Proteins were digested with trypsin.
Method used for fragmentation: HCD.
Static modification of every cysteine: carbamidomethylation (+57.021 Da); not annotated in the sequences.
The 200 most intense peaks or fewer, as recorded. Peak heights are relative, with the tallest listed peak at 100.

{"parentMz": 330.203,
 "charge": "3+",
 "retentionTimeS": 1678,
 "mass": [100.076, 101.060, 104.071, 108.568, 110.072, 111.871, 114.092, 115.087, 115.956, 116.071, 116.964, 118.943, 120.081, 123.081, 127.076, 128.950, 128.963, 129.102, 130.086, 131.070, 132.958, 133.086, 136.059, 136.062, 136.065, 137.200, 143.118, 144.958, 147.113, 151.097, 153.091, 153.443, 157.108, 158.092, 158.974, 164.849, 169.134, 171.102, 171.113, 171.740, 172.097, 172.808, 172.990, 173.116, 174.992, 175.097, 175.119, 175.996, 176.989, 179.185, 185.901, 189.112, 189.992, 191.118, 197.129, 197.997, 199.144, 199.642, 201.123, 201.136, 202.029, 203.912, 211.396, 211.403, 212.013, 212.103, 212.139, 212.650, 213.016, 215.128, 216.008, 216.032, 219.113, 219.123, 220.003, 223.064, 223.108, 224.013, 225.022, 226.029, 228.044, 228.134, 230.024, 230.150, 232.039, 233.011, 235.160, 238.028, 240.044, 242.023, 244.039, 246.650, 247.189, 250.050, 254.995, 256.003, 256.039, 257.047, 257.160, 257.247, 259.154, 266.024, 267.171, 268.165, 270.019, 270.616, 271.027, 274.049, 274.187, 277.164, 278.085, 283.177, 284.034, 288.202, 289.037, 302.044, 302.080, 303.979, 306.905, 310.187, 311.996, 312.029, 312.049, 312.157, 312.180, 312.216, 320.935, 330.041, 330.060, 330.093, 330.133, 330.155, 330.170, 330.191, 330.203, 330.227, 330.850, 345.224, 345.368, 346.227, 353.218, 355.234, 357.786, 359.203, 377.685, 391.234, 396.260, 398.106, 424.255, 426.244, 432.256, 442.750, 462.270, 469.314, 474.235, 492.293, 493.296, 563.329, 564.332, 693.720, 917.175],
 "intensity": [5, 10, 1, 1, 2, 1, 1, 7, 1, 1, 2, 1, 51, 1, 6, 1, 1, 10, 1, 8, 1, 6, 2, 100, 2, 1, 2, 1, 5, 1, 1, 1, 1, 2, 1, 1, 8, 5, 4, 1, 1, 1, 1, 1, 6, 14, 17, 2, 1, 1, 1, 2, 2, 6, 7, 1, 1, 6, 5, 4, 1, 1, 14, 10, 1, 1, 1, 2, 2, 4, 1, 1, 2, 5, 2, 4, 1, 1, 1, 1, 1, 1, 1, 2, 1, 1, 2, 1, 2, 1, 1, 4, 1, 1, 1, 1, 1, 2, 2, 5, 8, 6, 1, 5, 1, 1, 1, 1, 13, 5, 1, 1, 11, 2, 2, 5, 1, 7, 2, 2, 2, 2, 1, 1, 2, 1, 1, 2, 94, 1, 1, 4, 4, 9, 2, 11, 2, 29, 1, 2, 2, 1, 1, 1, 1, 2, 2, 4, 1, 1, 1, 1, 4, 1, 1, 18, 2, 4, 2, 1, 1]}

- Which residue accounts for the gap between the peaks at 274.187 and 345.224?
  Between the peaks lies a gap of 71.037, matching alanine (A), for which the residue mass is 71.037.

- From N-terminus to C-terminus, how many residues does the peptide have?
  It has 9 residues.

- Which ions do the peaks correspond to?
  175.119,y1
274.187,y2
345.224,y3
173.116,y3^2+
492.293,y4
246.650,y4^2+
563.329,y5
230.150,b2
157.108,y1-H2O
158.092,y1-NH3
257.160,y2-NH3
212.139,b2-H2O
330.203,p^3+
268.165,int. PVA
396.260,int. KPVA
120.081,imm F
346.227,y3 isotope
493.296,y4 isotope
564.332,y5 isotope

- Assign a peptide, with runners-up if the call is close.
  TKPVAFAVR [99%]

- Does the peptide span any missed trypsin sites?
  Missed sites: 0.

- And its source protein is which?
  Voltage-dependent L-type calcium channel subunit beta-1 (Cacnb1, Q8R3Z5), residues 98 to 106; number of other genes with the same peptide: 1.

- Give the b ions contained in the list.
  b2.

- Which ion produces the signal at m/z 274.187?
  Peak at m/z 274.187, assigned y2: the last 2 residues (VR), charge 1+.